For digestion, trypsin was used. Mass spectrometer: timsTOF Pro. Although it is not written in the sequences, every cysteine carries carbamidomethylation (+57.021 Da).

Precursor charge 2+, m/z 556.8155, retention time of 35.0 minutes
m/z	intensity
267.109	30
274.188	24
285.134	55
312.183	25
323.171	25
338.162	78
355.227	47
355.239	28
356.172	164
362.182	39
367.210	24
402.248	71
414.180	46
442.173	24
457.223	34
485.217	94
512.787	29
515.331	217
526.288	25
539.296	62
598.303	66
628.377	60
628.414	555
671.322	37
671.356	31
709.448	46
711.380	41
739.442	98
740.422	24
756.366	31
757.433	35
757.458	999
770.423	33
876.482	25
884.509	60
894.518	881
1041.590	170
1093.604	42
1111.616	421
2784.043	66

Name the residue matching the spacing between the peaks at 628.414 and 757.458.
The step is 129.044; glutamate (E) has residue mass 129.043 and matches it.

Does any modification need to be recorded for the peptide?
Negative.

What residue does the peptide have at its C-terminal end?
It is arginine (R).

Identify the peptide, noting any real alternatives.
AFHELLQVR, 0.99

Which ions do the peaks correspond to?
267.109 -> int HE, 274.188 -> y2, 285.134 -> int FH, 338.162 -> b3-H2O, 356.172 -> b3, 402.248 -> y3, 414.180 -> int FHE, 457.223 -> a4, 485.217 -> b4, 512.787 -> y8-NH3^2, 515.331 -> y4, 598.303 -> b5, 628.414 -> y5, 711.380 -> b6, 739.442 -> y6-H2O, 740.422 -> y6-NH3, 757.458 -> y6, 894.518 -> y7, 1041.590 -> y8

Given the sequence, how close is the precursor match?
The calculated m/z equals 556.8142; accordingly, the error equals +2.4 ppm.

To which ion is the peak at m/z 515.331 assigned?
m/z 515.331 is assigned as y4, that is, the last 4 residues (LQVR), charge 1+.

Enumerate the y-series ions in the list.
y2, y3, y4, y5, y6, y7 and y8.

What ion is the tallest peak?
At m/z 757.458 the ion is y6, which denotes the last 6 residues (ELLQVR), charge 1+.